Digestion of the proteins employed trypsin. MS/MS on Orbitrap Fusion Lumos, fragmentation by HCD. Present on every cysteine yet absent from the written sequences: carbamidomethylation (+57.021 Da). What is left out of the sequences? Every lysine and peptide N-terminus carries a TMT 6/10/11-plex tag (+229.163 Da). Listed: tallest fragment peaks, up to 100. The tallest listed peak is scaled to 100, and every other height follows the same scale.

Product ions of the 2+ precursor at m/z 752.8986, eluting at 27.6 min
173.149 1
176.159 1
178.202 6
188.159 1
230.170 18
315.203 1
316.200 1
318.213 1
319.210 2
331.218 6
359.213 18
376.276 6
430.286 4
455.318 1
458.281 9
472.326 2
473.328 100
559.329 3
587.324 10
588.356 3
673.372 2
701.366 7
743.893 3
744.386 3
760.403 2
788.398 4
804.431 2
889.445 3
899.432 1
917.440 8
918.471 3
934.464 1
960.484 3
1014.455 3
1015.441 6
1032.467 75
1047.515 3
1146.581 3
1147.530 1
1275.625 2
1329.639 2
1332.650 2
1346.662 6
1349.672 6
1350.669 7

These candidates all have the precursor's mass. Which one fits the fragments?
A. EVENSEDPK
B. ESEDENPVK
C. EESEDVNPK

The answer is EVENSEDPK, option A. How many b and y ions does each candidate match? 14 for A, 3 for B and 5 for C.

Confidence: very high
Assigned peaks: 230.170 [intact tag], 331.218 [a1], 359.213 [b1], 376.276 [y1], 430.286 [a2], 455.318 [y2-H2O], 458.281 [b2], 473.328 [y2], 559.329 [a3], 587.324 [b3], 588.356 [y3], 673.372 [a4], 701.366 [b4], 743.893 [p-H2O²⁺], 744.386 [p-NH3²⁺], 760.403 [a5], 788.398 [b5], 804.431 [y5], 889.445 [a6], 899.432 [b6-H2O], 917.440 [b6], 918.471 [y6], 1014.455 [b7-H2O], 1015.441 [b7-NH3], 1032.467 [b7], 1047.515 [y7], 1146.581 [y8]